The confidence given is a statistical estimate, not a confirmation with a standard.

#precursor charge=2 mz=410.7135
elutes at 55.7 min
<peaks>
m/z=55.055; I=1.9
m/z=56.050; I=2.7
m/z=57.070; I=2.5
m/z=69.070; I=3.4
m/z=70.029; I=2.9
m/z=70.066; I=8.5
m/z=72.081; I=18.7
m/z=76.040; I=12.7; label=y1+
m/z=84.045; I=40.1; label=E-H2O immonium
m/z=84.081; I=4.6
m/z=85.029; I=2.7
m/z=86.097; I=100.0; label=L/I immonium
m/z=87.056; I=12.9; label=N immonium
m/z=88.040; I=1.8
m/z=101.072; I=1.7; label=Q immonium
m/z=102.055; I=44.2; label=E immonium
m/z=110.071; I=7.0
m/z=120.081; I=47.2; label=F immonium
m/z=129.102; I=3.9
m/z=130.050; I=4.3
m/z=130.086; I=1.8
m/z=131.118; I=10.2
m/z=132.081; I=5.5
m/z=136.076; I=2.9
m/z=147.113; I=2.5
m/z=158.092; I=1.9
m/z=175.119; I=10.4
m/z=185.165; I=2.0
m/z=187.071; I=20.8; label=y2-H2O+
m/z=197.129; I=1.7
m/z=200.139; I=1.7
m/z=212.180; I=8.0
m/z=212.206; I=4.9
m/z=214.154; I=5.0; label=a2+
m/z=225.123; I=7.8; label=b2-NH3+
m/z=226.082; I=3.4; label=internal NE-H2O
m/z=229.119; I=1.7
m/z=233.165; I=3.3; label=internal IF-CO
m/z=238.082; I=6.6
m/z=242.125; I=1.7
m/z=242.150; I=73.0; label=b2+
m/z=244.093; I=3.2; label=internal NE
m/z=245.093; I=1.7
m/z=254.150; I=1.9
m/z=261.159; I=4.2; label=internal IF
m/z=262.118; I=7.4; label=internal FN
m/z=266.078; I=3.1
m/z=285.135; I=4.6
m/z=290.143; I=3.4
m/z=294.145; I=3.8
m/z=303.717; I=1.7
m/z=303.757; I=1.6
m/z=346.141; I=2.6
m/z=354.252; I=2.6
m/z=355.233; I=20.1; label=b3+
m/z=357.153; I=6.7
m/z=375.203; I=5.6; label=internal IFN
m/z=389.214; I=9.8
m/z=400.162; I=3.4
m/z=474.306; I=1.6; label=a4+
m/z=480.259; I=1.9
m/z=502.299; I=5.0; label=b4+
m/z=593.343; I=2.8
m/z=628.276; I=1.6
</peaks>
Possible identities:
* IQIFNEG (confidence 80%)

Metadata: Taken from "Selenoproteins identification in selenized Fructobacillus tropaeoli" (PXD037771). The sample is from Fructobacillus tropaeoli. For digestion, trypsin was used. Instrument: Q Exactive HF; fragmentation: HCD.